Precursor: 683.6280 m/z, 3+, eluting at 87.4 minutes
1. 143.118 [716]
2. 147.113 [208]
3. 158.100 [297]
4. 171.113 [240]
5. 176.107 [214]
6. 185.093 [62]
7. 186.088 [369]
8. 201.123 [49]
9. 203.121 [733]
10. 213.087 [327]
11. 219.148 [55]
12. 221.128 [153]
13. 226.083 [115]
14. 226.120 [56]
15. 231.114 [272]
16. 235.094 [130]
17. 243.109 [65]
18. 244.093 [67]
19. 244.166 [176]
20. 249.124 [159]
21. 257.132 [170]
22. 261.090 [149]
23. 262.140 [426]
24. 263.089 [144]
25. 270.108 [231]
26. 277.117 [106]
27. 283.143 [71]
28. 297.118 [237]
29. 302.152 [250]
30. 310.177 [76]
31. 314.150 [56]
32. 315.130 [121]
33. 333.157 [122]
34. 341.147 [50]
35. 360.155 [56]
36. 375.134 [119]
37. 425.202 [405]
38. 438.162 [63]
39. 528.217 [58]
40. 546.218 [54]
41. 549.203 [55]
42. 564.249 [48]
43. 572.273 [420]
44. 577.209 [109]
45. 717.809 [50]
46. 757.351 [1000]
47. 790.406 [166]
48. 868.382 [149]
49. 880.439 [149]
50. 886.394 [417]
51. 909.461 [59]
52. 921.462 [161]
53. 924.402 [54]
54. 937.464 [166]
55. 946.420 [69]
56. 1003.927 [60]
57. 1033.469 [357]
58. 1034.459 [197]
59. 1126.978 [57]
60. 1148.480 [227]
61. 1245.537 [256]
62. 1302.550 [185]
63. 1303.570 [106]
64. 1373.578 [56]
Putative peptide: GIMMENAGPDFEGQFYDK (confident, 99%)
Monoisotopic mass: 2047.8656 Da
Precursor mass error: -1.7 ppm
Intensity explained: 67%
Backbone bonds with an ion: 13 of 17
Source protein: Isoleucine--tRNA ligase (ileS, Q8DVD3)
Annotated peaks: a2 = 143.12, y1 = 147.11, b2 = 171.11, int PD-CO = 185.09, int NA = 186.09, int PD = 213.09, int EN-H2O = 226.08, int AGP = 226.12, int MM-CO = 235.09, int NAG = 243.11, int EN = 244.09, int FE-CO = 249.12, int ME = 261.09, y2 = 262.14, int MM = 263.09, int GPD = 270.11, int FE = 277.12, int ENA-H2O = 297.12, b3 = 302.15, int ENA = 315.13, int GQF = 333.16, int AGPD = 341.15, int PDF = 360.16, int MEN = 375.13, y3 = 425.20, int PDFEG = 546.22, y4 = 572.27, y6 = 757.35, y7-H2O = 868.38, y7 = 886.39, y8 = 1033.47, y9 = 1148.48, y10 = 1245.54, y11 = 1302.55, y12 = 1373.58

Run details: The sample was sourced from Streptococcus mutans serotype C. Recorded for this sample: material: cytoplasmic membrane; medium: Terleckyj defined medium; genotype: srtA deletion. Digestion was done with trypsin. Analysis was carried out on Q Exactive HF.